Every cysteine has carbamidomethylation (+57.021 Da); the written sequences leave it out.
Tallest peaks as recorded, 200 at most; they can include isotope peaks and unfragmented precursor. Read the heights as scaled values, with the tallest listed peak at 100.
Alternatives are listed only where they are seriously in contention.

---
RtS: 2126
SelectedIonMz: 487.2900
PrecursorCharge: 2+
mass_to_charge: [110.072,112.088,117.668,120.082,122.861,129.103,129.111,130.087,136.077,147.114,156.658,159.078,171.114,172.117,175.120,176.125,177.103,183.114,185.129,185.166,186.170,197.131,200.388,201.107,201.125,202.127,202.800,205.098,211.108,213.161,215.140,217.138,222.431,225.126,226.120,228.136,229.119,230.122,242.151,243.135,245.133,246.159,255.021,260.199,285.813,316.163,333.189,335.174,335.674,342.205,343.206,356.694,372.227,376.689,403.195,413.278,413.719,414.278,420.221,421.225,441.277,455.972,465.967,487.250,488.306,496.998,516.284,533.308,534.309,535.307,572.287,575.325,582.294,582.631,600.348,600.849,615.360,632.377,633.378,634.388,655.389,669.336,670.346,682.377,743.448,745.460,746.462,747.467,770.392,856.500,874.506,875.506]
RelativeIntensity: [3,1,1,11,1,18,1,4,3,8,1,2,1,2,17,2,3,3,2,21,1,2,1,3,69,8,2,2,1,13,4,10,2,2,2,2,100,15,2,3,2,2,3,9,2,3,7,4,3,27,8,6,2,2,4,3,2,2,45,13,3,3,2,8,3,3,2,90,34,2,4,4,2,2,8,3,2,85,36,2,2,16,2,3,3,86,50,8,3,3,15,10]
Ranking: {"VQ(+0.98)IVISSAR": "99%"}
PTMs: deamidation on Q2; Chemical formula: C42H76N12O14; Monoisotopic mass: 972.5604 Da; Precursor mass error: +5.2 ppm; Explained intensity: 79%; Bonds covered: 8 of 8; From protein: Chromosome transmission fidelity protein 8 homolog (CHTF8, P0CG13); Protein positions: 2-10
Peak identities: 175.120 is y1, 246.159 is y2, 333.189 is y3, 420.221 is y4, 533.308 is y5, 632.377 is y6, 745.460 is y7, 874.506 is y8, 229.119 is b2, 342.205 is b3, 441.277 is b4, 316.163 is y3-NH3, 403.195 is y4-NH3, 516.284 is y5-NH3, 856.500 is y8-H2O, 211.108 is b2-H2O, 201.125 is a2, 413.278 is a4, 159.078 is internal SA, 185.166 is internal IV-CO, 213.161 is internal IV, 215.140 is internal Q(+0.98)I-CO, 243.135 is internal Q(+0.98)I, 112.088 is imm. R-NH3, 176.125 is y1 iso1, 186.170 is internal IV-CO iso1, 202.127 is a2 iso1, 230.122 is b2 iso1, 343.206 is b3 iso1, 421.225 is y4 iso1, 534.309 is y5 iso1, 535.307 is y5 iso2, 633.378 is y6 iso1, 746.462 is y7 iso1, 747.467 is y7 iso2, 875.506 is y8 iso1

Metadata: The sample originates from Homo sapiens. Cleavage enzyme: trypsin. Frag. method: HCD.